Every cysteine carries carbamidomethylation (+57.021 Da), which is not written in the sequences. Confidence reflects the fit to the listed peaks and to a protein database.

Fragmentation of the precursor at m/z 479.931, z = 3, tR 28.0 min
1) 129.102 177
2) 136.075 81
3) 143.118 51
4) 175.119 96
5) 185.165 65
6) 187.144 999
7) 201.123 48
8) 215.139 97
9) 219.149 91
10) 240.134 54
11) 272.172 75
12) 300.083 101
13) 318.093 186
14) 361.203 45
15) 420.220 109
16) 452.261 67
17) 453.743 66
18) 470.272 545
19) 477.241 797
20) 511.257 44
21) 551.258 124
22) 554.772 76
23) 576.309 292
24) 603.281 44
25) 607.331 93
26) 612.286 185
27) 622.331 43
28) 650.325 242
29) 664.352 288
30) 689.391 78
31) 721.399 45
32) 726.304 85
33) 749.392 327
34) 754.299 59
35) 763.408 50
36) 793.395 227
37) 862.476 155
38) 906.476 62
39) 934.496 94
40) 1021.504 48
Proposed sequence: GQVHEVVLVGGSTR
ID confidence: near certain, 99%
Matched intensity: 36%
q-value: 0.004
Neutral mass: 1436.771 Da
Order not shown by the fragments: G1-E5, G11-T13
Peaks accounted for: 175.119 (y1+), 420.220 (y4+), 477.241 (y5+), 551.258 (b5+), 576.309 (y6+), 622.331 (a6+), 650.325 (b6+), 689.391 (y7+), 721.399 (a7+), 749.392 (b7+), 862.476 (b8+)
Probable co-eluting peptide: TIDSDLEGHPTPR [z=3] - 215.139 (b2+), 272.172 (y2+), 470.272 (y4+), 607.331 (y5+), 664.352 (y6+), 793.395 (y7+), 906.476 (y8+), 1021.504 (y9+)

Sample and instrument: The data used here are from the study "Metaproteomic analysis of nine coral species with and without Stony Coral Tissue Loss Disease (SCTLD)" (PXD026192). The sample: organism: Dichocoenia stokesii; material: coral nubbin (tissue with skeleton). Digestion of the proteins employed trypsin. Source instrument: Orbitrap Fusion Lumos.